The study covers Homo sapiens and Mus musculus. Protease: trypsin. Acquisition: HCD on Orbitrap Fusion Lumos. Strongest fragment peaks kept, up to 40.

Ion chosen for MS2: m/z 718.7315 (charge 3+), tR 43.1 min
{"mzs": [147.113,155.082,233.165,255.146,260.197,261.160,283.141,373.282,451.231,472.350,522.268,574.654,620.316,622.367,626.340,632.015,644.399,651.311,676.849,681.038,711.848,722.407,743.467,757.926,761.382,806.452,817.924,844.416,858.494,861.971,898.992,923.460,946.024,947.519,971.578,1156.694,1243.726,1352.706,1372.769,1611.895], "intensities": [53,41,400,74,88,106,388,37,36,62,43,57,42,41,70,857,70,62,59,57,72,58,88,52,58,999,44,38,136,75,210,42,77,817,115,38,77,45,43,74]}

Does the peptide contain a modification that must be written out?
No, there is none to report.

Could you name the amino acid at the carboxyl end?
Lysine, written K.

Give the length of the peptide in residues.
Its length is 21 residues.

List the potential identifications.
LFPGQPAAESGKIDVGDVILK (0.99)

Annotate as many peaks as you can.
147.11 [y1], 260.20 [y2], 373.28 [y3], 472.35 [y4], 644.40 [y6], 743.47 [y7], 858.49 [y8], 971.58 [y9], 1156.69 [y11], 1243.73 [y12], 622.37 [y12²⁺], 1372.77 [y13], 722.41 [y14²⁺], 757.93 [y15²⁺], 1611.90 [y16], 806.45 [y16²⁺], 898.99 [y18²⁺], 947.52 [y19²⁺], 632.02 [y19³⁺], 681.04 [y20³⁺], 261.16 [b2], 861.97 [y17-NH3²⁺], 233.17 [a2], 155.08 [PG internal], 283.14 [PGQ internal], 451.23 [PGQPA internal], 522.27 [PGQPAA internal]